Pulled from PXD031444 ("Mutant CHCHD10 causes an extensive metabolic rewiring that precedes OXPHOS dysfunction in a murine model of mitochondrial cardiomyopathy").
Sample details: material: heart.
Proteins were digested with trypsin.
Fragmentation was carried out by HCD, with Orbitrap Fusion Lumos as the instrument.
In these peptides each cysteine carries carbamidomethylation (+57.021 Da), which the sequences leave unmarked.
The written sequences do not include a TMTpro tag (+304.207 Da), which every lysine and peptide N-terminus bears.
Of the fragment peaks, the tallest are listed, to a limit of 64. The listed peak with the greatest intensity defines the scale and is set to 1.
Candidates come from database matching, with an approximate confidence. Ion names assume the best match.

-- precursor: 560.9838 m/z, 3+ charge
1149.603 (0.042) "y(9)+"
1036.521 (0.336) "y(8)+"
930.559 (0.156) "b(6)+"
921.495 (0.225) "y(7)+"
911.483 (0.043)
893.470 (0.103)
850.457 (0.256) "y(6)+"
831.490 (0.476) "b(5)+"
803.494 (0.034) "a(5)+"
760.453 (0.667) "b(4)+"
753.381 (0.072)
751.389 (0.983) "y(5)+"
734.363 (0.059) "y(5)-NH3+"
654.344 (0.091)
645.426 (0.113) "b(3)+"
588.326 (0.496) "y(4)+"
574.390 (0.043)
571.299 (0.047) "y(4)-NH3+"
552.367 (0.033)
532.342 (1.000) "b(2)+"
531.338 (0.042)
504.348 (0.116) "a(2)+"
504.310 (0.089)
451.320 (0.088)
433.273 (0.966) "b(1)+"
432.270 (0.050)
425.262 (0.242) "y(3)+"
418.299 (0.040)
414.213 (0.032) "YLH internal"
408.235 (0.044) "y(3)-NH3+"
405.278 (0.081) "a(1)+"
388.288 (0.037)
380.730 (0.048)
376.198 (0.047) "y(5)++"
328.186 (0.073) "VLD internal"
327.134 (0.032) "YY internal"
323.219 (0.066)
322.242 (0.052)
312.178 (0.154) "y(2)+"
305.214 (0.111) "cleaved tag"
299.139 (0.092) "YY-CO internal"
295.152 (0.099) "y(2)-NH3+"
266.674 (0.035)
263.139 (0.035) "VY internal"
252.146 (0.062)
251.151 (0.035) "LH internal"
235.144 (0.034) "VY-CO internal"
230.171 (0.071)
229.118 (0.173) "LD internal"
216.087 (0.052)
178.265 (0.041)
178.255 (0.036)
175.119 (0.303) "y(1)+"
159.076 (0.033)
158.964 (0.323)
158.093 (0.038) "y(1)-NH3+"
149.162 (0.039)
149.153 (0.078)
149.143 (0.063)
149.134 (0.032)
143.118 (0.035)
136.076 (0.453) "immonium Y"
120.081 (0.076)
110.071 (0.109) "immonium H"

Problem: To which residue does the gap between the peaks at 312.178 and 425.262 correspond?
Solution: With a residue mass of 113.084, leucine or isoleucine (L/I) matches the gap of 113.084.

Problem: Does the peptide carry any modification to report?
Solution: Nope.

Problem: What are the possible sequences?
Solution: {"QVLDAVYYLHR": "99%"}

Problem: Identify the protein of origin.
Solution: Calcium/calmodulin-dependent protein kinase type 1D (Camk1d, Q8BW96), residues 127 to 137.

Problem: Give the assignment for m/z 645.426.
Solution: m/z 645.426 is due to b(3)+, that is, the first 3 residues (QVL), charge 1+.

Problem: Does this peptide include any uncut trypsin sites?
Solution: No.

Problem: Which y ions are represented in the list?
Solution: y1, y2, y3, y4, y5, y6, y7, y8 and y9.